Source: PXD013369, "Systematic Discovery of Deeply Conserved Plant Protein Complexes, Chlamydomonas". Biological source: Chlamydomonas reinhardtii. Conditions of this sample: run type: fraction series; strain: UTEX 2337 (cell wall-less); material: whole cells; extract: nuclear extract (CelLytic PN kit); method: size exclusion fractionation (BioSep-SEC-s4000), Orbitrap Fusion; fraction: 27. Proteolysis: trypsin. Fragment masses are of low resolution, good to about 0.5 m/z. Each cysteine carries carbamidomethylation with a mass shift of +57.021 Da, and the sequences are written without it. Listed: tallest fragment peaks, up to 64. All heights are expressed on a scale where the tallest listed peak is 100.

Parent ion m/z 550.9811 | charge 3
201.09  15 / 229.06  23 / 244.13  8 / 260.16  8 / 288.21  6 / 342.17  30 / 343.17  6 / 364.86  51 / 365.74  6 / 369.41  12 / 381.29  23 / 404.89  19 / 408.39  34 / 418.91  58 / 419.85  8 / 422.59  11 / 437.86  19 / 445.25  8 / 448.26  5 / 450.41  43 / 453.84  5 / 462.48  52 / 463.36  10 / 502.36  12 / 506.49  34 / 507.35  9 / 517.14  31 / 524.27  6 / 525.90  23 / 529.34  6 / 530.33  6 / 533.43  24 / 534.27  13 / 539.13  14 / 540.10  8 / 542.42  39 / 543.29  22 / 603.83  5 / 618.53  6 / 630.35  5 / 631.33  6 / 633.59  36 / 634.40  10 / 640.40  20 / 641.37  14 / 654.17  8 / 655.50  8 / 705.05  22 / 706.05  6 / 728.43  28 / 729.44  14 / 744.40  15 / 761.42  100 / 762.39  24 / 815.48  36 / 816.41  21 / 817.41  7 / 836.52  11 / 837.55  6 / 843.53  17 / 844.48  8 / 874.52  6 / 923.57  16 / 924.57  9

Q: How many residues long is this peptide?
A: 16 residues long.

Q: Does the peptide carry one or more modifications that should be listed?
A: Nope.

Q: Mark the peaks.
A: [(244.13, "y5^2"), (288.21, "y2"), (364.86, "y8^2"), (369.41, "b6^2"), (381.29, "b3-18"), (408.39, "y9^2"), (418.91, "b7^2"), (462.48, "b8^2"), (506.49, "y11^2"), (530.33, "b10-18^2"), (631.33, "y7"), (640.40, "b5"), (654.17, "b13^2"), (728.43, "y8"), (729.44, "y8 13C"), (815.48, "y9"), (816.41, "y9 13C"), (836.52, "b7"), (837.55, "b7 13C"), (923.57, "b8"), (924.57, "b8 13C")]

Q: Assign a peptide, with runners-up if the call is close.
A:
  LRELQPVSPGSAAGLR (prob. 0.99)